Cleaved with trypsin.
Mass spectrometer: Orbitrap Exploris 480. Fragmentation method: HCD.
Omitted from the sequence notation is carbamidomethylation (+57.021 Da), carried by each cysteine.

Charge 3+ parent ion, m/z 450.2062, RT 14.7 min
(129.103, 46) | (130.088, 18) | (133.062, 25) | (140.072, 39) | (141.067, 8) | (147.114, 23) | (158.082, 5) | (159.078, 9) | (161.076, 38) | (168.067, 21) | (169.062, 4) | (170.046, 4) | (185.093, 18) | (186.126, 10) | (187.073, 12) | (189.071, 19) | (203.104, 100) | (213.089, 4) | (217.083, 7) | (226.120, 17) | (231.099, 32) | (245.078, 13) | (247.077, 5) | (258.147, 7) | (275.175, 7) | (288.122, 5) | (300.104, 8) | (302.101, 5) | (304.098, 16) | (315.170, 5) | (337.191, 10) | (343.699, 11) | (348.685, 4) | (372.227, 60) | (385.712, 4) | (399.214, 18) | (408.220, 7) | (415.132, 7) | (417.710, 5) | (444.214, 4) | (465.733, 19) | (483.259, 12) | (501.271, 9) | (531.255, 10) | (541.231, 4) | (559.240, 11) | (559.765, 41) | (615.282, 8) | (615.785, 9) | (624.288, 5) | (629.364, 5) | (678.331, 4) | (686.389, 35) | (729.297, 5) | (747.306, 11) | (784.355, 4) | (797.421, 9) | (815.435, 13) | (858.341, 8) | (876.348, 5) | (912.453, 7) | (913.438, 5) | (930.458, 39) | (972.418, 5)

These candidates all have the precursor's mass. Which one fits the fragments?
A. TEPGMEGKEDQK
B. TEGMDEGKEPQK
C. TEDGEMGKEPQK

Selected: B, TEGMDEGKEPQK. Matched b and y ions per candidate: 5 for A, 16 for B and 10 for C.

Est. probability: 99%
Peak assignments: 203.104 -> a2, 372.227 -> y3, 129.103 -> y1-H2O, 559.765 -> y10 2+, 930.458 -> y8, 161.076 -> int GM-CO, 686.389 -> y6, 231.099 -> b2, 147.114 -> y1, 189.071 -> int GM, 465.733 -> y8 2+, 399.214 -> y7-H2O 2+, 130.088 -> y1-NH3, 226.120 -> int PQ, 304.098 -> int GMD, 815.435 -> y7, 245.078 -> int DE, 483.259 -> y4-H2O, 187.073 -> int EG, 343.699 -> y6 2+, 531.255 -> y9 2+, 186.126 -> int GK, 501.271 -> y4, 159.078 -> int EG-CO, 615.785 -> y11-H2O 2+ isotope, 797.421 -> y7-H2O, 615.282 -> y11-H2O 2+, 275.175 -> y2, 912.453 -> y8-H2O, 258.147 -> y2-NH3, 217.083 -> int DE-CO, 408.220 -> y7 2+, 288.122 -> b3, 629.364 -> y5, 302.101 -> int DEG, 315.170 -> int EGK, 624.288 -> y11 2+, 913.438 -> y8-NH3, 247.077 -> int MD, 213.089 -> b2-H2O, 169.062 -> int EG-H2O, 444.214 -> int EGKE